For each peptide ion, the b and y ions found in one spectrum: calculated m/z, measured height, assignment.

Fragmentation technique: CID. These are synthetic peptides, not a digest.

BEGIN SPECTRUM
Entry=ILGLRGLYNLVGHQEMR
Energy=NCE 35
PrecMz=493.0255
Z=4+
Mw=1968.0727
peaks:
175.119;1 y1
218.105;1 y3^2
227.175;5 b2
234.111;1 y5^3
253.119;1 y6^3
277.195;1 b5^2
282.134;1 y4^2
284.197;1 b3
286.141;1 y7^3
306.159;1 y2
350.663;1 y5^2
362.247;2 b7^2
379.174;1 y6^2
397.281;1 b4
416.205;1 y10^3
428.708;3 y7^2
435.202;1 y3
443.779;1 b8^2
472.907;4 y12^3
485.250;5 y8^2
500.801;1 b9^2
512.300;1 b14^3
542.272;2 y9^2
553.382;1 b5
555.314;1 b15^3
557.343;1 b10^2
562.635;1 y14^3
563.261;1 y4
581.642;100 y15^3
619.337;19 y16^3
623.803;2 y10^2
635.388;1 b12^2
680.346;1 y11^2
703.917;1 b13^2
708.856;1 y12^2
723.488;1 b7
757.341;1 y6
767.946;1 b14^2
843.449;1 y14^2
856.409;1 y7
886.551;1 b8
1000.594;1 b9
1113.678;1 b10
END SPECTRUM

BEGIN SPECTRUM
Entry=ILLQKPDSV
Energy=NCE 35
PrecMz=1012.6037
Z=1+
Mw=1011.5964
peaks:
320.145;1 y3
340.259;22 b3
417.198;15 y4
468.318;94 b4
545.293;85 y5
596.413;93 b5
673.352;29 y6
693.466;10 b6
786.436;59 y7
808.493;100 b7
895.525;71 b8
899.520;8 y8
END SPECTRUM

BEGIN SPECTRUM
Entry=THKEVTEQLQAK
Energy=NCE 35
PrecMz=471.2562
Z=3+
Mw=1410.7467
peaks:
147.113;2 y1
173.608;1 y3^2
184.108;1 b3^2
218.150;6 y2
230.150;1 y4^2
239.114;17 b2
248.629;1 b4^2
294.179;1 y5^2
298.164;5 b5^2
346.208;8 y3
348.687;10 b6^2
358.701;2 y6^2
367.209;2 b3
409.224;7 y7^2
413.209;16 b7^2
458.759;2 y8^2
459.293;47 y4
496.251;4 b4
523.280;1 y9^2
533.780;4 b9^2
587.327;100 y10^2
587.351;100 y5
595.320;12 b5
597.809;7 b10^2
633.328;8 b11^2
655.857;10 y11^2
696.367;5 b6
716.394;19 y6
817.441;6 y7
825.410;3 b7
916.510;1 y8
953.469;1 b8
1045.552;2 y9
1066.553;1 b9
END SPECTRUM

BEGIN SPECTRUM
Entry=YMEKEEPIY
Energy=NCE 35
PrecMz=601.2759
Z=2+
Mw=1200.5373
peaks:
182.081;20 y1
295.111;19 b2
295.165;19 y2
341.149;1 b5^2
392.218;36 y3
405.671;2 b6^2
424.154;7 b3
454.197;42 b7^2
454.224;42 y7^2
510.739;90 b8^2
519.744;6 y8^2
521.261;4 y4
552.249;5 b4
650.303;3 y5
681.291;3 b5
778.398;11 y6
810.334;57 b6
907.387;74 b7
907.441;74 y7
1020.471;100 b8
1038.481;4 y8
END SPECTRUM

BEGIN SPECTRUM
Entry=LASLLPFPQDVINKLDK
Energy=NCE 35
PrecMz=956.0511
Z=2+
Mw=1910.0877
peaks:
272.160;1 b3
375.224;2 y3
385.245;6 b4
498.329;7 b5
503.319;1 y4
536.803;1 y9^2
585.330;10 y10^2
595.381;1 b6
617.362;4 y5
658.864;2 y11^2
707.390;31 y12^2
730.446;3 y6
742.450;2 b7
763.932;14 y13^2
820.475;3 y14^2
825.485;1 b15^2
829.514;8 y7
839.503;1 b8
863.991;11 y15^2
882.998;3 b16^2
899.509;2 y16^2
944.541;2 y8
967.561;1 b9
1072.600;1 y9
1082.588;2 b10
1169.652;27 y10
1181.656;1 b11
1294.741;1 b12
1316.721;4 y11
1408.783;1 b13
1413.774;100 y12
1526.858;4 y13
1536.878;1 b14
1639.942;1 y14
1649.963;1 b15
1726.974;1 y15
1764.990;1 b16
END SPECTRUM

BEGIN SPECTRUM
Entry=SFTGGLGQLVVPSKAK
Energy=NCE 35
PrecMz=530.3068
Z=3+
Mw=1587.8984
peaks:
217.142;1 y4^2
218.150;1 y2
235.108;10 b2
265.668;3 y5^2
315.203;2 y6^2
336.155;2 b3
346.245;1 y3
364.737;1 y7^2
393.177;1 b4
421.279;1 y8^2
433.277;1 y4
450.198;1 b5
513.819;4 y10^2
530.330;12 y5
563.282;1 b6
570.361;1 y11^2
598.872;2 y12^2
620.304;1 b7
627.382;12 y13^2
629.398;9 y6
677.906;100 y14^2
686.385;1 b14^2
721.904;1 b15^2
728.466;4 y7
748.362;1 b8
751.440;1 y15^2
841.551;1 y8
861.446;1 b9
960.515;1 b10
969.609;1 y9
1026.631;1 y10
1059.583;1 b11
1139.715;1 y11
1196.736;1 y12
END SPECTRUM

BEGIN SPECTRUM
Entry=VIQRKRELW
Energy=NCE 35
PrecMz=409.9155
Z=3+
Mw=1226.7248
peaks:
205.097;8 y1
213.160;4 b2
249.163;1 b4^2
302.166;1 y4^2
313.211;1 b5^2
318.181;2 y2
341.218;1 b3
366.214;1 y5^2
391.261;3 b6^2
444.264;4 y6^2
447.224;1 y3
455.783;15 b7^2
497.319;1 b4
512.325;63 b8^2
564.835;100 y8^2
603.325;1 y4
625.414;1 b5
731.420;1 y5
781.516;1 b6
887.521;1 y6
910.558;1 b7
END SPECTRUM